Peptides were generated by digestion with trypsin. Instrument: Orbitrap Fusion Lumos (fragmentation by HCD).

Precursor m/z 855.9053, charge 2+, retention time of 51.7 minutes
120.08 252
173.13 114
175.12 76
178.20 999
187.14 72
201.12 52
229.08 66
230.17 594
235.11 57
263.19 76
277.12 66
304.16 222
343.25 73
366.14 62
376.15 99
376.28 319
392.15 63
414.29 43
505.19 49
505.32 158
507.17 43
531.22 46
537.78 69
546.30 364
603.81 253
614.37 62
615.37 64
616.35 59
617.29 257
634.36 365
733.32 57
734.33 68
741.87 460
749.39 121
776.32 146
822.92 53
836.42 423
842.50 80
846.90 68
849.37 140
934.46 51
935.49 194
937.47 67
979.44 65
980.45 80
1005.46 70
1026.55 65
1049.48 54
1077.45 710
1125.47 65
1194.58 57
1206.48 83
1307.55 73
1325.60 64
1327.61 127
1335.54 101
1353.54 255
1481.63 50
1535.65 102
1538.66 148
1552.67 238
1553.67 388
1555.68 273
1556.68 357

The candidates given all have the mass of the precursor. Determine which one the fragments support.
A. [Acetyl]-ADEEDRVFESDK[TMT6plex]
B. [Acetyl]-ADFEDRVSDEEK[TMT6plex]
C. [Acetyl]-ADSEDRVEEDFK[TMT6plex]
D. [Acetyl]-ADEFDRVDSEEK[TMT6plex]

Select B ([Acetyl]-ADFEDRVSDEEK[TMT6plex]).

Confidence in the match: confident
Fragment matches:
y1: 376.28
y2: 505.32
y3: 634.36
y4: 749.39
y5: 836.42
y6: 935.49
y7²⁺: 546.30
y8²⁺: 603.81
y10²⁺: 741.87
b2: 229.08
b3: 376.15
b4: 505.19
b6: 776.32
b9: 1077.45
b10: 1206.48
b11: 1335.54
y3-H2O: 616.35
y7-NH3²⁺: 537.78
parent-H2O²⁺: 846.90
internal FE: 277.12
internal DFE: 392.15
internal DFED: 507.17
F immonium: 120.08
tag ion: 230.17